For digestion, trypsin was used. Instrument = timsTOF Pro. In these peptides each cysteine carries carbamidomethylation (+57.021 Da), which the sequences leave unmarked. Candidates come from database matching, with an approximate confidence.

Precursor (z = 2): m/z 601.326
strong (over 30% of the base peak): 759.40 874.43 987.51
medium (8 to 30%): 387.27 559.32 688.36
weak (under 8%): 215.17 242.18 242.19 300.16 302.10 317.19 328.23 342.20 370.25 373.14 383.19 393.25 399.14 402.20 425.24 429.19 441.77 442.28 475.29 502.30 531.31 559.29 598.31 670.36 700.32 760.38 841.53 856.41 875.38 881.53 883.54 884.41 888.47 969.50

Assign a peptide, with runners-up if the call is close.
1. TLIDAEGDVLR	very strong

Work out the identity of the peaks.
387.27: y3, 502.30: y4, 559.32: y5, 688.36: y6, 759.40: y7, 874.43: y8, 987.51: y9, 328.23: b3, 370.25: y3-NH3, 670.36: y6-H2O, 856.41: y8-H2O, 969.50: y9-H2O, 425.24: b4-H2O, 302.10: EGD internal, 342.20: LID internal, 373.14: DAEG internal

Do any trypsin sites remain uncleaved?
No, none.